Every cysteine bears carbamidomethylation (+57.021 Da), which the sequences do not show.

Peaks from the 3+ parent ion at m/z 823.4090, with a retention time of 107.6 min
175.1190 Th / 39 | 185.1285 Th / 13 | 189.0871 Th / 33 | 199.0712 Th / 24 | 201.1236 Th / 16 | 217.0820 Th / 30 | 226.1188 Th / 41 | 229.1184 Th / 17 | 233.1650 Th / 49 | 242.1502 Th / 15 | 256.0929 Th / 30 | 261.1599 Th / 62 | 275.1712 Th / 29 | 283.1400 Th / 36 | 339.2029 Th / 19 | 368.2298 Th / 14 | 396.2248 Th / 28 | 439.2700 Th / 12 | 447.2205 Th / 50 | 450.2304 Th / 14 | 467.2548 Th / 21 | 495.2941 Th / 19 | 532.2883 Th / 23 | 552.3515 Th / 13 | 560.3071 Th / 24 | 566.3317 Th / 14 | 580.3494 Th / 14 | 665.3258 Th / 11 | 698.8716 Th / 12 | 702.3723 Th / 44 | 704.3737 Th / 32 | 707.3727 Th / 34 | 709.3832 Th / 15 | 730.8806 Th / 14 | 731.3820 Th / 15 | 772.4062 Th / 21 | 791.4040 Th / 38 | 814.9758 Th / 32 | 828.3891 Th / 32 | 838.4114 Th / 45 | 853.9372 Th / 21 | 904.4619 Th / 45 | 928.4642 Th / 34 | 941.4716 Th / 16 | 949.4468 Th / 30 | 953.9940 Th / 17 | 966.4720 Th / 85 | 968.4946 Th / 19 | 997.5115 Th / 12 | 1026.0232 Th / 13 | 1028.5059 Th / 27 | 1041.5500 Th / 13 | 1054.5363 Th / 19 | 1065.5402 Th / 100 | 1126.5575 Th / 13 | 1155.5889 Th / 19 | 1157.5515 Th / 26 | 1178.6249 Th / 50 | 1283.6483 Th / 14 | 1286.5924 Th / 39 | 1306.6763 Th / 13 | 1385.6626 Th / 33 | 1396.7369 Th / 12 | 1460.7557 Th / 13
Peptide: DTGSGGSVTYFLQNLHSPFAVDR
Estimated probability: 90%
Modified residues: none
Precursor error: +11.5 ppm
Protein: Cadherin-related family member 1 (CDHR1, Q96JP9)
Protein positions: 163-185
Protein's organism: Homo sapiens
Peaks accounted for:
175.1190 Th / 39 [y1] | 185.1285 Th / 13 [none] | 189.0871 Th / 33 [a2] | 199.0712 Th / 24 [b2-H2O] | 201.1236 Th / 16 [none] | 217.0820 Th / 30 [b2] | 226.1188 Th / 41 [none] | 229.1184 Th / 17 [none] | 233.1650 Th / 49 [none] | 242.1502 Th / 15 [none] | 256.0929 Th / 30 [b3-H2O] | 261.1599 Th / 62 [none] | 275.1712 Th / 29 [none] | 283.1400 Th / 36 [none] | 339.2029 Th / 19 [none] | 368.2298 Th / 14 [none] | 396.2248 Th / 28 [none] | 439.2700 Th / 12 [none] | 447.2205 Th / 50 [none] | 450.2304 Th / 14 [none] | 467.2548 Th / 21 [none] | 495.2941 Th / 19 [none] | 532.2883 Th / 23 [none] | 552.3515 Th / 13 [none] | 560.3071 Th / 24 [none] | 566.3317 Th / 14 [none] | 580.3494 Th / 14 [none] | 665.3258 Th / 11 [none] | 698.8716 Th / 12 [y12²⁺] | 702.3723 Th / 44 [none] | 704.3737 Th / 32 [y6] | 707.3727 Th / 34 [none] | 709.3832 Th / 15 [none] | 730.8806 Th / 14 [none] | 731.3820 Th / 15 [none] | 772.4062 Th / 21 [y13²⁺] | 791.4040 Th / 38 [y7] | 814.9758 Th / 32 [none] | 828.3891 Th / 32 [none] | 838.4114 Th / 45 [none] | 853.9372 Th / 21 [y14²⁺] | 904.4619 Th / 45 [y15²⁺] | 928.4642 Th / 34 [y8] | 941.4716 Th / 16 [none] | 949.4468 Th / 30 [none] | 953.9940 Th / 17 [y16²⁺] | 966.4720 Th / 85 [none] | 968.4946 Th / 19 [none] | 997.5115 Th / 12 [y17²⁺] | 1026.0232 Th / 13 [y18²⁺] | 1028.5059 Th / 27 [none] | 1041.5500 Th / 13 [y9] | 1054.5363 Th / 19 [y19²⁺] | 1065.5402 Th / 100 [none] | 1126.5575 Th / 13 [y21²⁺] | 1155.5889 Th / 19 [y10] | 1157.5515 Th / 26 [none] | 1178.6249 Th / 50 [none] | 1283.6483 Th / 14 [y11] | 1286.5924 Th / 39 [none] | 1306.6763 Th / 13 [none] | 1385.6626 Th / 33 [none] | 1396.7369 Th / 12 [y12] | 1460.7557 Th / 13 [none]
Another precursor seems to contribute: LAGPQLVQMFIGDGAK (2+), giving b2 = 185.1285, b3 = 242.1502, y3 = 275.1712, b4 = 339.2029, y5 = 447.2205, y6 = 560.3071, b6 = 580.3494, y7 = 707.3727, y8 = 838.4114, y9 = 966.4720, y10 = 1065.5402, y11 = 1178.6249, y12 = 1306.6763, y14 = 1460.7557

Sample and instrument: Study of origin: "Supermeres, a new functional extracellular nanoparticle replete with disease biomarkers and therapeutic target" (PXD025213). This one is from Homo sapiens. The enzyme used for digestion was trypsin. MS instrument: Q Exactive Plus | fragmentation: HCD.